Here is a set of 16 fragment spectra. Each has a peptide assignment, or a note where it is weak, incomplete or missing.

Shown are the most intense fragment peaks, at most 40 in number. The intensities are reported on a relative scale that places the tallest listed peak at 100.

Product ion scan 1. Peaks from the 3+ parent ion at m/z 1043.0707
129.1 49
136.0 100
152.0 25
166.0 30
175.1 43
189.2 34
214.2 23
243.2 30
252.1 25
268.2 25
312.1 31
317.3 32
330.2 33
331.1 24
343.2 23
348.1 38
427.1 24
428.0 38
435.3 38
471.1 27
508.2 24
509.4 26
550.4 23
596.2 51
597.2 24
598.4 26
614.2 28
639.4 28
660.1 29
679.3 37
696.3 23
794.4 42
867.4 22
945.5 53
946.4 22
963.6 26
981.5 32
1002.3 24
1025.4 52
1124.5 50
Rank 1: unknown

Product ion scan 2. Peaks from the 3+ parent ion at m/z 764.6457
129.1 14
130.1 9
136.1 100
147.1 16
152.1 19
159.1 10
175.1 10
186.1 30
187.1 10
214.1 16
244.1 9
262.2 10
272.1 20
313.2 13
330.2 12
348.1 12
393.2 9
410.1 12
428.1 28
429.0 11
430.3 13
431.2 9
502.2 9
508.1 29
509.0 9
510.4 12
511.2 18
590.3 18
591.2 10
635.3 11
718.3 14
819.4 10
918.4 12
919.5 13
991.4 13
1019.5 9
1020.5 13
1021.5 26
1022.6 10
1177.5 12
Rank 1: NVVNYDNVVDAGSET(ph)DEEDK (0.50) / NVVNYDNVVDAGS(ph)ETDEEDK (0.45)
Too few site-determining ions to place the modification firmly.
From protein: Zinc finger E-box-binding homeobox 2 (Zeb2, Q9R0G7); Residues: 24-43; Species: Mus musculus
Labelled peaks, assuming the first:
y1: 147.1
y2: 262.2
y5: 635.3
b2: 214.1
b3: 313.2
b5: 590.3
b7: 819.4
b8: 918.4
y1-H2O: 129.1
y2-H2O: 244.1
y4-H2O: 502.2
y6-H3PO4: 718.3
y9-H3PO4: 991.4
y11-H3PO4: 1177.5
a2: 186.1
immonium Y: 136.1

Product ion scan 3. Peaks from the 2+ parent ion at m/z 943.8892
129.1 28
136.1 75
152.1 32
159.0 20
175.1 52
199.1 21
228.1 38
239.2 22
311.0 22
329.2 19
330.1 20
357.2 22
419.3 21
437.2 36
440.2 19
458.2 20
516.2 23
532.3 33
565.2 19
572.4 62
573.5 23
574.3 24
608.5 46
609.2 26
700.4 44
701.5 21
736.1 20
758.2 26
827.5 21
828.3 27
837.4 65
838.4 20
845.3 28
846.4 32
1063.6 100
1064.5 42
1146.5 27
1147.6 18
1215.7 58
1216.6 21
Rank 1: SASETS(ph)T(ph)PEHQGGGLLR (0.70) / SASET(ph)ST(ph)PEHQGGGLLR (0.15) / SAS(ph)ETST(ph)PEHQGGGLLR (0.10)
Too few site-determining ions to place the modification firmly.
From protein: Fibronectin type III domain-containing protein 5 (Fndc5, Q8K4Z2); Residues: 221-237; Species: Mus musculus
Labelled peaks, assuming the first:
y1: 175.1
y6: 572.4
y7: 700.4
y8: 837.4
y8^2: 419.3
y10: 1063.6
y10^2: 532.3
b2: 159.0
y11-H3PO4: 1146.5
b3-H2O: 228.1
b4-H2O: 357.2
b5-H2O: 458.2
b11-H3PO4^2: 609.2
y6+i: 573.5
y7+i: 701.5
y8+i: 838.4
y10+i: 1064.5
y11-H3PO4+i: 1147.6

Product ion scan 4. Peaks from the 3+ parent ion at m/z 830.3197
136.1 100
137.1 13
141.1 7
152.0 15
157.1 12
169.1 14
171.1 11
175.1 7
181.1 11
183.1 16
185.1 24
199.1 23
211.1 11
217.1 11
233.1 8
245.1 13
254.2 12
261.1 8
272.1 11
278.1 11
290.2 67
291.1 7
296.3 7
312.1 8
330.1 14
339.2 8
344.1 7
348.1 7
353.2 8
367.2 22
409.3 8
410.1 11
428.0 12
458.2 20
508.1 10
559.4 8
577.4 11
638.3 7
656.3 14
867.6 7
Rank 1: no confident match

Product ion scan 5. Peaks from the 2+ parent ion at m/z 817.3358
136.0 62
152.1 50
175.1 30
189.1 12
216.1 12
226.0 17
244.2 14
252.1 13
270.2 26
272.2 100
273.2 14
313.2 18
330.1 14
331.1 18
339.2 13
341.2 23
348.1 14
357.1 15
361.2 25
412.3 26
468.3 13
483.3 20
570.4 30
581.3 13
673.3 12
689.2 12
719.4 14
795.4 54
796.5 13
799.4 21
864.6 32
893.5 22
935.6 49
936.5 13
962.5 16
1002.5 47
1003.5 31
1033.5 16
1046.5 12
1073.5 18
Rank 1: VSTSQAS(ph)PQSAAS(ph)PR (0.95)
Formula: C59H102N20O30P2; Precursor error: +1.5 ppm; From protein: RB1-inducible coiled-coil protein 1 (Rb1cc1, Q9ESK9); Residues: 640-654; Species: Mus musculus
Labelled peaks:
y1: 175.1
y2: 272.2
y5: 581.3
y8: 893.5
y3-H3PO4: 341.2
y4-H3PO4: 412.3
y5-H3PO4: 483.3
y6-H3PO4: 570.4
y8-H3PO4: 795.4
y9-H3PO4: 962.5
y10-H3PO4: 1033.5
b3-H2O: 270.2
b4-H2O: 357.1

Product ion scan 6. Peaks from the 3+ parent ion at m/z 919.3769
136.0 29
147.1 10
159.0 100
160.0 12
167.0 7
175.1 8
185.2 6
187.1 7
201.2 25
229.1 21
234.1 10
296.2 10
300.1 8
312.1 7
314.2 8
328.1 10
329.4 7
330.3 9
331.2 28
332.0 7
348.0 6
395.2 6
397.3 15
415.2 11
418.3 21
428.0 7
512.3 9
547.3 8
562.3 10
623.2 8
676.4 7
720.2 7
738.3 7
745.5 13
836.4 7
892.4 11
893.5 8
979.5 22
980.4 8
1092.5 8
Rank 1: DLWPMVS(ph)PEDTQSLSFS(ph)EESPSK (0.70) / DLWPMVS(ph)PEDTQSLS(ph)FSEESPSK (0.10) / DLWPMVSPEDTQS(ph)LSFS(ph)EESPSK (0.10) / DLWPMVSPEDT(ph)QSLSFS(ph)EESPSK (0.05)
Too few site-determining ions to place the modification firmly.
From protein: Microtubule-associated protein 1A (Map1a, Q9QYR6); Residues: 1171-1193; Species: Mus musculus
Labelled peaks, assuming the first:
y1: 147.1
y2: 234.1
y3: 331.2
y4: 418.3
y5: 547.3
b2: 229.1
b3: 415.2
b4: 512.3
y3-NH3: 314.2
y8-H3PO4: 892.4
y9-H3PO4: 979.5
y10-H3PO4: 1092.5
b3-H2O: 397.3
a2: 201.2
immonium W: 159.0
y8-H3PO4+i: 893.5
y9-H3PO4+i: 980.4

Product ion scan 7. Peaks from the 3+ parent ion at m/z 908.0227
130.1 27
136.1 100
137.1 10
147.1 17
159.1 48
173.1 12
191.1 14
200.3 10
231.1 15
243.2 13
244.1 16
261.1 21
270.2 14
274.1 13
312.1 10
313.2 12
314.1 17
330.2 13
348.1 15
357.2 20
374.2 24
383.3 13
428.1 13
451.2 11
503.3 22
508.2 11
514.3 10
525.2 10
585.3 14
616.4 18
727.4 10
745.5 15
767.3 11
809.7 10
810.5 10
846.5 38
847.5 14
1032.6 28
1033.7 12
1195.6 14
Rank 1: SS(ph)SQDSLDES(ph)MEAYWTELENIK (0.15) / SS(ph)SQDS(ph)LDESMEAYWTELENIK (0.15) / SSS(ph)QDSLDES(ph)MEAYWTELENIK (0.15) / SSS(ph)QDS(ph)LDESMEAYWTELENIK (0.15)
Too few site-determining ions to place the modification firmly.
Labelled peaks, assuming the first:
y1: 147.1
y3: 374.2
y4: 503.3
y5: 616.4
y6: 745.5
y7: 846.5
y8: 1032.6
y9: 1195.6
b5: 585.3
y1-NH3: 130.1
y3-NH3: 357.2
y6-H2O: 727.4
b3-H3PO4: 244.1
b7-H2O: 767.3
a3: 314.1
immonium Y: 136.1
immonium W: 159.1
y8+i: 1033.7

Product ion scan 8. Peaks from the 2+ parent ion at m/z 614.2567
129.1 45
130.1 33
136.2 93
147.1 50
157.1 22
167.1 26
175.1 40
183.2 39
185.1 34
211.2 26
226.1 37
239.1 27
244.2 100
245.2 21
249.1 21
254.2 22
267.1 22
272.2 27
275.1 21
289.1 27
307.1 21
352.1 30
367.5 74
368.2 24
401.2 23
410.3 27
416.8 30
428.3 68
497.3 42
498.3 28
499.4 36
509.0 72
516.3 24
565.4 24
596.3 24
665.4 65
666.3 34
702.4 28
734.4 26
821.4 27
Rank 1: LPSS(ph)PAS(ph)PSPK (0.80) / LPS(ph)SPAS(ph)PSPK (0.15)
Too few site-determining ions to place the modification firmly.
From protein: Band 4.1-like protein 1 (Epb41l1, Q9Z2H5); Residues: 538-548; Species: Mus musculus
Labelled peaks, assuming the first:
y1: 147.1
y2: 244.2
y4: 428.3
y6: 666.3
b2: 211.2
y1-H2O: 129.1
y2-H2O: 226.1
y4-H2O: 410.3
y5-H3PO4: 497.3
y5-H3PO4^2: 249.1
y7-H3PO4: 665.4
y8-H3PO4^2: 416.8
b7-H3PO4: 702.4
a2: 183.2
y10-H3PO4^2 or y9^2: 509.0
precursor-H3PO4^2: 565.4

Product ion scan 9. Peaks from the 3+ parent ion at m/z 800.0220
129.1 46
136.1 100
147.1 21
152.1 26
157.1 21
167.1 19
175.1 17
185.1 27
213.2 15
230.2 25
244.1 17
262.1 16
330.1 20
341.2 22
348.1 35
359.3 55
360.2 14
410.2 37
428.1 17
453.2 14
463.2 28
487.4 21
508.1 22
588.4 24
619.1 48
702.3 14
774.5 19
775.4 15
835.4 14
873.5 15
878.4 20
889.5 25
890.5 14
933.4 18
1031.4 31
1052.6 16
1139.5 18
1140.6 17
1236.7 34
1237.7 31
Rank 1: KEST(ph)PS(ph)TASLPSYDSVTKPDK (0.20) / KEST(ph)PSTAS(ph)LPSYDSVTKPDK (0.20) / KES(ph)T(ph)PSTASLPSYDSVTKPDK (0.15) / KEST(ph)PST(ph)ASLPSYDSVTKPDK (0.15)
Too few site-determining ions to place the modification firmly.
Labelled peaks, assuming the first:
y1: 147.1
y2: 262.1
y3: 359.3
y4: 487.4
y5: 588.4
y7: 774.5
y8: 889.5
y9: 1052.6
y10: 1139.5
y11: 1236.7
y11^2: 619.1
y1-H2O: 129.1
y3-H2O: 341.2
b9-H2O: 1031.4
a2: 230.2
y2-H2O or y4^2: 244.1
immonium Y: 136.1
y3+i: 360.2
y8+i: 890.5
y11+i: 1237.7

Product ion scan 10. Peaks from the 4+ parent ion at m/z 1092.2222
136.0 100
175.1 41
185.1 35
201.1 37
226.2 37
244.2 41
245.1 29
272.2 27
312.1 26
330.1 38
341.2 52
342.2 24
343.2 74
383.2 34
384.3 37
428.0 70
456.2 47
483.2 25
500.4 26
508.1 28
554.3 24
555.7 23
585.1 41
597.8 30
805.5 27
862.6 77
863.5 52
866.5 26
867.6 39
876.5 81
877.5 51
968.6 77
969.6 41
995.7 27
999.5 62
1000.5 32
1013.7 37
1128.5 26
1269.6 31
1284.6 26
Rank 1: none found

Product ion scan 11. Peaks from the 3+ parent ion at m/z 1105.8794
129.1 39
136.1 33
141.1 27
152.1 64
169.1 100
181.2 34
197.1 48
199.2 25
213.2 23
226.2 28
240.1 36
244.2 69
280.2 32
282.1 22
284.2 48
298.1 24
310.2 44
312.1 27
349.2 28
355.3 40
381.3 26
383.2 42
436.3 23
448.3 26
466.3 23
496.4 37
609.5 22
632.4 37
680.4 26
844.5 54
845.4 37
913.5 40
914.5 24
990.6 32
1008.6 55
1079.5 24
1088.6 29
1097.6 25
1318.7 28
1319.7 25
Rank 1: unknown

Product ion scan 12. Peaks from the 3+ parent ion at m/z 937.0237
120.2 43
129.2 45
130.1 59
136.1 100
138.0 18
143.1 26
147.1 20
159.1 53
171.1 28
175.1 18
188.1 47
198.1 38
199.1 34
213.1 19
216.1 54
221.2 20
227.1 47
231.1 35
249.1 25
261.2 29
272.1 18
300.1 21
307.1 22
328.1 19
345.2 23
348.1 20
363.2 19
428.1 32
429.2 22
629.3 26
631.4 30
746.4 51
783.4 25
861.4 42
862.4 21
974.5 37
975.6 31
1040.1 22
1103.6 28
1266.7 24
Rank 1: NTFTAWS(ph)EEDS(ph)DYEIDDRDVNK (0.75) / NTFT(ph)AWSEEDS(ph)DYEIDDRDVNK (0.20) / NTFT(ph)AWS(ph)EEDSDYEIDDRDVNK (0.05)
Too few site-determining ions to place the modification firmly.
From protein: La-related protein 1 (Larp1, Q6ZQ58); Residues: 598-619; Species: Mus musculus
Labelled peaks, assuming the first:
y1: 147.1
y2: 261.2
y5: 631.4
y6: 746.4
y7: 861.4
y8: 974.5
y9: 1103.6
y10: 1266.7
b2: 216.1
b3: 363.2
y1-H2O: 129.2
y1-NH3: 130.1
y13-H3PO4^2: 783.4
b2-H2O: 198.1
b3-H2O: 345.2
a2: 188.1
immonium F: 120.2
immonium Y: 136.1
immonium W: 159.1
y7+i: 862.4

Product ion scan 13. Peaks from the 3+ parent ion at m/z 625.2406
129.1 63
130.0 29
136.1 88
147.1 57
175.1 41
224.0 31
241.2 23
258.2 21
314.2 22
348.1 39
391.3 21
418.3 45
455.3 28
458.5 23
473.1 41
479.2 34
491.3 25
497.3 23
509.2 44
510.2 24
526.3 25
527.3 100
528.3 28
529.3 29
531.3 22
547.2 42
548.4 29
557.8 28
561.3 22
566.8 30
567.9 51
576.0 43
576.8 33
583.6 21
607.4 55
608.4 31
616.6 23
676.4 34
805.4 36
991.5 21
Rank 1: KGS(ph)GSEQEGEEEEGGER (0.70) / KGSGS(ph)EQEGEEEEGGER (0.30)
Too few site-determining ions to place the modification firmly.
From protein: RNA polymerase-associated protein CTR9 homolog (Ctr9, Q62018); Residues: 939-955; Species: Mus musculus
Labelled peaks, assuming the first:
y1: 175.1
y4: 418.3
y5: 547.2
y6: 676.4
y7: 805.4
y9: 991.5
b5: 497.3
y5-H2O: 529.3
b5-H2O: 479.2
b10-H2O^2: 526.3

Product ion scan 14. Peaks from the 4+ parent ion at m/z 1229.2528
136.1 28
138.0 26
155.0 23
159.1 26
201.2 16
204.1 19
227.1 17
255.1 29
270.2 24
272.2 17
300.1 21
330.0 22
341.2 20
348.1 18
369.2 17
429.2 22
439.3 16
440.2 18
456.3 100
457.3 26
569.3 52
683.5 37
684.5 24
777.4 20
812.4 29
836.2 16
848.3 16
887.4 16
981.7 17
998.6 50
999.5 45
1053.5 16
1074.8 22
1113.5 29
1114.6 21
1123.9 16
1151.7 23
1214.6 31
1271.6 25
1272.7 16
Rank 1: unassigned

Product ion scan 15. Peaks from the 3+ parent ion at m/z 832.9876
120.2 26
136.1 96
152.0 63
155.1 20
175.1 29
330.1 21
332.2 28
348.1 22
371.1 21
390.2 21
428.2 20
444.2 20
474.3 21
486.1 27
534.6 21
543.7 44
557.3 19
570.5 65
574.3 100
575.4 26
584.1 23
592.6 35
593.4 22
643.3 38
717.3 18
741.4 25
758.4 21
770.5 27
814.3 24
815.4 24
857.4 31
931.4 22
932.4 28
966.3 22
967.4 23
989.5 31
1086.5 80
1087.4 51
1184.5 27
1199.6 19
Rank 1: EPSS(ph)PGTDDVFTPGSSDS(ph)PSSQR (0.65) / EPS(ph)SPGTDDVFTPGSSDS(ph)PSSQR (0.15) / EPSSPGT(ph)DDVFTPGSSDS(ph)PSSQR (0.10)
Too few site-determining ions to place the modification firmly.
From protein: Sodium/hydrogen exchanger 1 (Slc9a1, Q61165); Residues: 773-795; Species: Mus musculus
Labelled peaks, assuming the first:
y1: 175.1
y2^2: 152.0
y3: 390.2
y5: 574.3
y6: 741.4
y6^2: 371.1
y10: 1087.4
y11^2: 592.6
b9: 966.3
y5-NH3: 557.3
y7-H3PO4: 758.4
y10-H3PO4: 989.5
y11-H3PO4: 1086.5
b10-H3PO4: 967.4
y12^2 or y6-H3PO4: 643.3
y9-H3PO4 or y17^2: 932.4
y11 or y22^2: 1184.5
immonium F: 120.2
y5+i: 575.4

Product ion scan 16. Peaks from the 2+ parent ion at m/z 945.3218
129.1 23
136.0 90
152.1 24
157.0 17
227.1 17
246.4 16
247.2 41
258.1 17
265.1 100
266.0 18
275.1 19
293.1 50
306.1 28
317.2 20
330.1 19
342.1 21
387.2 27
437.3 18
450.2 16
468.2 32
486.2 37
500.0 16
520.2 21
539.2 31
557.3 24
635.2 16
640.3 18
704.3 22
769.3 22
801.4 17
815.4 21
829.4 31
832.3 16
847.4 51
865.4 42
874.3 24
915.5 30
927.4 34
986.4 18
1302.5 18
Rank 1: not identified

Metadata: This sample is of Mus musculus origin. Data acquired on Orbitrap Fusion Lumos. MS2 resolution: low (0.5 m/z tolerance).